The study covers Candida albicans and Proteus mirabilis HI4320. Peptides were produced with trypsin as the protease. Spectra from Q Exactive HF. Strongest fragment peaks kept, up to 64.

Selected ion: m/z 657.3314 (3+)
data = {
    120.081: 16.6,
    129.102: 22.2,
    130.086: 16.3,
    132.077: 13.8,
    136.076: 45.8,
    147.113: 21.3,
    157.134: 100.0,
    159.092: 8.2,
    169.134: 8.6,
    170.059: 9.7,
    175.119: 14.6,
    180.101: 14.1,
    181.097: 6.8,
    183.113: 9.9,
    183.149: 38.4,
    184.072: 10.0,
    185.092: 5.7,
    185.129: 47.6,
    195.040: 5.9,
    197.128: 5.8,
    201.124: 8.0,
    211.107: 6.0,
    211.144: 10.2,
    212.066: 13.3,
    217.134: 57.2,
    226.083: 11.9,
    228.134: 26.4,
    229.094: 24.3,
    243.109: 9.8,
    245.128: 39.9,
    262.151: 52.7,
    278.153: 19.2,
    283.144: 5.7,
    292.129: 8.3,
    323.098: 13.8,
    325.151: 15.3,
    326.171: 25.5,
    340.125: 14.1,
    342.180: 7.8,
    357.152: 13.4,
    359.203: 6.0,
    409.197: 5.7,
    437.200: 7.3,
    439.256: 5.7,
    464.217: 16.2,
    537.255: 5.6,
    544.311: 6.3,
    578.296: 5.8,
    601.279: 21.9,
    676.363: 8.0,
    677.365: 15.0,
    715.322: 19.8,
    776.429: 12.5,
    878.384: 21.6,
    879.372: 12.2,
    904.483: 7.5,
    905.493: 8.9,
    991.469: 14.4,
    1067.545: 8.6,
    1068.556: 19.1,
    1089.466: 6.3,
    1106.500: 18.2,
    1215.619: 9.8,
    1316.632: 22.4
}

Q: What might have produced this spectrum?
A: AIINNQPIDIYNHGEMK
Conf.: confident
Other possibilities: -

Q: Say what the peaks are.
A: 129.102 y1-H2O, 130.086 y1-NH3, 136.076 imm. Y, 147.113 y1, 157.134 a2, 185.129 b2, 278.153 y2, 326.171 internal PID, 342.180 internal INN, 357.152 internal NNQ, 439.256 internal PIDI, 464.217 y4, 601.279 y5, 715.322 y6, 878.384 y7, 991.469 y8, 1089.466 y9-NH3, 1106.500 y9, 1316.632 y11